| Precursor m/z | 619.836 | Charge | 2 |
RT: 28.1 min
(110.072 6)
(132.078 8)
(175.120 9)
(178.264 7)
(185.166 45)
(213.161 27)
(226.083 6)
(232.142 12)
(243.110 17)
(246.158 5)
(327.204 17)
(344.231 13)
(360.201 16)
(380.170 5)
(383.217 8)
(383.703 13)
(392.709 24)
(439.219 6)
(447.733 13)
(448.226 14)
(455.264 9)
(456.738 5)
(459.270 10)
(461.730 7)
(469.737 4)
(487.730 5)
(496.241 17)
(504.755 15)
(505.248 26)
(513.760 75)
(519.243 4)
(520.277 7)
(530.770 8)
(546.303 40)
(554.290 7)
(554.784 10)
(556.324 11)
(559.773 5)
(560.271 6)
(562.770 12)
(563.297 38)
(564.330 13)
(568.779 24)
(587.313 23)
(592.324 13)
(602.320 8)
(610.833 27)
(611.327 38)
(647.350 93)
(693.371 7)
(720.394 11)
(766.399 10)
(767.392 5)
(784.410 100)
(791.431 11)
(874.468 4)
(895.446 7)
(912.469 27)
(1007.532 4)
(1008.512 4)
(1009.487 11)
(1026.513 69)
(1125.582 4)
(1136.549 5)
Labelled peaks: 175.12 is y1 | 232.14 is y2 | 360.20 is y3 | 459.27 is y4 | 546.30 is y5 | 647.35 is y6 | 784.41 is y7 | 392.71 is y7++ | 912.47 is y8 | 456.74 is y8++ | 1026.51 is y9 | 513.76 is y9++ | 1125.58 is y10 | 563.30 is y10++ | 213.16 is b2 | 327.20 is b3 | 455.26 is b4 | 592.32 is b5 | 693.37 is b6 | 1007.53 is b9 | 766.40 is y7-H2O | 383.70 is y7-H2O++ | 895.45 is y8-NH3 | 447.73 is y8-H2O++ | 448.23 is y8-NH3++ | 1009.49 is y9-NH3 | 504.76 is y9-H2O++ | 505.25 is y9-NH3++ | 554.29 is y10-H2O++ | 554.78 is y10-NH3++ | 185.17 is a2 | 564.33 is a5 | 610.83 is p-H2O++ | 611.33 is p-NH3++ | 243.11 is int NQ | 380.17 is int NQH | 110.07 is imm. H
Best hit: IVNQHTSVQGR
Match probability: 0.99
Chemical formula: C51H87N19O17; Observed mass: 1237.657 Da
Another precursor seems to contribute: IGEM[Oxidation]AVTHHAR (2+, m/z 619.31): 246.16 is y2 | 383.22 is y3 | 520.28 is y4 | 720.39 is y6 | 791.43 is y7

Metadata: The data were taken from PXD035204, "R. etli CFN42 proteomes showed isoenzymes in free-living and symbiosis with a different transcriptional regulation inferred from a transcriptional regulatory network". Sampled organism(s): Rhizobium etli CFN 42. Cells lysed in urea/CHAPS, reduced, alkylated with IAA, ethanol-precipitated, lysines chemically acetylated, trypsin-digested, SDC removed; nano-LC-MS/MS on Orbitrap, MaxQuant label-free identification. Sample details: strain: CFN42; material: bacteroids from root nodules; setting: symbiosis with Phaseolus vulgaris; time: 18 days post-inoculation. Protease: trypsin. Run on LTQ, fragmented with HCD.